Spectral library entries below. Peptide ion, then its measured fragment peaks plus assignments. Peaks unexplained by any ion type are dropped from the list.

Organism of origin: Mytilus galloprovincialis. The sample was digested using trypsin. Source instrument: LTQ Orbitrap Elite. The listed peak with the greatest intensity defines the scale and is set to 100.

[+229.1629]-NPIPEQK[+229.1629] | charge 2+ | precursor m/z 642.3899
940.565, 24 <y6>
843.507, 7 <y5>
780.444, 5 <b5>
730.428, 100 <y4>
633.371, 9 <y3>
554.349, 19 <b3>
526.354, 15 <a3>
504.331, 10 <y2>
441.265, 21 <b2>
376.273, 9 <y1>
355.160, 3 <int PEQ>
344.212, 37 <b1>
316.217, 13 <a1>
230.170, 39 <intact tag>
Chance of being right: 0.99

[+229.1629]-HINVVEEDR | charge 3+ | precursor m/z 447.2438
860.411, 7 <y7>
843.383, 2 <y7-17>
746.369, 17 <y6>
693.428, 4 <b4>
665.434, 4 <a4>
647.299, 49 <y5>
594.357, 37 <b3>
566.363, 4 <a3>
548.231, 45 <y4>
530.220, 10 <y4-18>
480.314, 30 <b2>
452.319, 5 <a2>
419.188, 10 <y3>
402.163, 2 <y3-17>
367.229, 100 <b1>
358.161, 3 <int VEE>
339.235, 18 <a1>
290.146, 18 <y2>
273.120, 10 <y2-17>
259.093, 2 <int EE>
245.077, 2 <int ED>
241.082, 3 <int EE-18>
231.098, 4 <int EE-28>
230.170, 35 <intact tag>
229.118, 6 <int VE>
228.135, 3 <int IN>
201.124, 4 <int VE-28>
199.144, 3 <int VV>
175.119, 30 <y1>
171.150, 3 <int VV-28>
158.092, 8 <y1-17>
110.071, 2 <imm. H>
Chance of being right: 0.99

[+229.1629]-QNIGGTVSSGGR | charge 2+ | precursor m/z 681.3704
1004.510, 100 <y11>
987.476, 15 <y11-17>
968.531, 11 <b8-18>
899.510, 16 <b7>
890.468, 24 <y10>
800.443, 48 <b6>
782.434, 10 <b6-18>
777.384, 57 <y9>
772.452, 15 <a6>
760.354, 7 <y9-17>
720.362, 14 <y8>
699.398, 22 <b5>
642.377, 10 <b4>
585.353, 15 <b3>
557.357, 16 <a3>
472.270, 46 <b2>
444.274, 12 <a2>
359.166, 14 <y4-17>
358.228, 46 <b1>
330.233, 31 <a1>
272.135, 12 <y3-17>
230.169, 64 <intact tag>
215.113, 9 <y2-17>
175.119, 25 <y1>
158.092, 17 <y1-17>
Chance of being right: 0.99

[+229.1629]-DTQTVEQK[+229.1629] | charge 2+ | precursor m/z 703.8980
1062.600, 27 <y7>
1031.514, 30 <b7>
961.545, 10 <y6>
903.460, 66 <b6>
875.463, 8 <a6>
833.490, 38 <y5>
774.417, 47 <b5>
756.404, 16 <b5-18>
746.422, 20 <a5>
732.445, 25 <y4>
675.350, 73 <b4>
657.340, 18 <b4-18>
647.355, 16 <a4>
633.377, 38 <y3>
615.361, 8 <y3-18>
574.304, 43 <b3>
546.308, 14 <a3>
504.334, 22 <y2>
487.307, 13 <y2-17>
446.243, 15 <b2>
418.249, 9 <a2>
376.275, 27 <y1>
345.197, 57 <b1>
317.202, 18 <a1>
230.170, 100 <intact tag>
Chance of being right: 0.99

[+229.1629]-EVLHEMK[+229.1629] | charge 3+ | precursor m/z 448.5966
773.423, 4 <y4>
708.423, 3 <b4>
680.430, 1 <a4>
636.360, 39 <y3>
618.350, 7 <y3-18>
571.366, 67 <b3>
543.371, 12 <a3>
507.317, 34 <y2>
458.281, 61 <b2>
430.286, 16 <a2>
376.276, 24 <y1>
359.213, 33 <b1>
354.715, 1 <b4^2>
331.218, 5 <a1>
267.109, 3 <int HE>
249.099, 1 <int HE-18>
239.114, 2 <int HE-28>
230.170, 21 <intact tag>
110.071, 100 <imm. H>
102.054, 4 <imm. E>
Chance of being right: 0.99

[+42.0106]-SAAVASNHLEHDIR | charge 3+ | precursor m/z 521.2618
1120.548, 15 <y9>
1033.510, 5 <y8>
919.473, 18 <y7>
782.415, 49 <y6>
669.331, 37 <y5>
652.304, 7 <y5-17>
540.289, 19 <y4>
523.261, 9 <y4-17>
410.178, 6 <int ASNH>
403.230, 7 <y3>
380.192, 4 <int HLE>
339.141, 7 <int SNH>
288.203, 100 <y2>
272.124, 16 <b3>
271.176, 4 <y2-17>
252.109, 5 <int NH>
251.150, 5 <int HL>
242.150, 4 <int AAV>
223.155, 4 <int HL-28>
201.087, 15 <b2>
183.076, 71 <b2-18>
175.119, 24 <y1>
171.113, 9 <int AV>
158.092, 4 <y1-17>
143.118, 16 <int AV-28>
143.081, 4 <int AA>
115.086, 8 <int AA-28>
110.071, 40 <imm. H>
Chance of being right: 0.99